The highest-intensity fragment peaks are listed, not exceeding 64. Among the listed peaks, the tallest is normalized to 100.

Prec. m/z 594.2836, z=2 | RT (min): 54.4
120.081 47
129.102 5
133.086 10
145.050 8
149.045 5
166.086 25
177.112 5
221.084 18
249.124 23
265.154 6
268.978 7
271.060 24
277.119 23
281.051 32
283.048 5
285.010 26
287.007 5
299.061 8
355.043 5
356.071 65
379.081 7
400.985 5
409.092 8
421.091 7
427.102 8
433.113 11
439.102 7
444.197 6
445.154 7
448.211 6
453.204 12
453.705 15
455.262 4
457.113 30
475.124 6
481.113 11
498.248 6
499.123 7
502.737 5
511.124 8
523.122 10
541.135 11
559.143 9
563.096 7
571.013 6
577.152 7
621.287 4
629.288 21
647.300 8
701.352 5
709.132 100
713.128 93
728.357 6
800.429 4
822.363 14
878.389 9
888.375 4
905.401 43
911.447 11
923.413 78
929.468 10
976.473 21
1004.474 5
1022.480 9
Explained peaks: 923.413 = b8; 120.081 = imm(F); 905.401 = b8-H2O; 166.086 = y1; 249.124 = a2; 277.119 = b2; 822.363 = b7; 453.204 = b8-H2O 2+; 911.447 = y8; 1022.480 = b9; 265.154 = y2; 1004.474 = b9-H2O; 502.737 = b9-H2O 2+; 621.287 = b5
Leading candidate: FESKESNTVF (firm, 99%)
Monoisotopic mass: 1186.5506 Da; Precursor mass error: +1.7 ppm; Source protein: SH3 domain-binding glutamic acid-rich-like protein 2 (SH3BGRL2, Q9UJC5); Residues: 83-92; Species: Homo sapiens; Precursor neutral mass: 1186.553 Da

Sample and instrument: Sample species: Homo sapiens. There was no protease digestion in this experiment. Mass spectrometer: Orbitrap Ascend.